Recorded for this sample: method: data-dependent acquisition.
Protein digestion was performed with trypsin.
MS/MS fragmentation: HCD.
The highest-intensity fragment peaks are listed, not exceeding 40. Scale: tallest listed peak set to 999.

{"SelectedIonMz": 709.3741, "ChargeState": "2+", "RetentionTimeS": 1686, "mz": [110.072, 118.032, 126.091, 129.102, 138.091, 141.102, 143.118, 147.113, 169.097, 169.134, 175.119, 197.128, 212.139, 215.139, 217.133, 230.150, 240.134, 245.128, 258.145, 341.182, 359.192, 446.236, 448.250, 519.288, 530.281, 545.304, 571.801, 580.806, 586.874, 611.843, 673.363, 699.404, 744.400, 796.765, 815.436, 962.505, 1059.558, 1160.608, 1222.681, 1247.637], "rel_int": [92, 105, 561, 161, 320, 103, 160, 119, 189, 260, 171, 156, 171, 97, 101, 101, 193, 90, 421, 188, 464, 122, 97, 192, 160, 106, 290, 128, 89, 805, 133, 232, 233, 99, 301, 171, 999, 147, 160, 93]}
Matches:
* K[Acetyl]STPFAAQVAAER	90%
Formula: C62H100N18O20
Monoisotopic mass: 1416.7361 Da
Bond coverage: 10 of 12
Order not fixed by the main ion series: A10-E12
Ion assignments: 1059.558 y10; 126.091 imm(K(ac)-NH3); 359.192 b3; 258.145 b2; 815.436 y8; 571.801 y11-H2O++; 744.400 y7; 240.134 b2-H2O; 341.182 b3-H2O; 175.119 y1; 962.505 y9; 143.118 a1; 530.281 y10++; 1160.608 y11; 673.363 y6; 580.806 y11++; 446.236 y4; 545.304 y5; 230.150 a2; 217.133 int PF-CO; 1247.637 y12; 245.128 int PF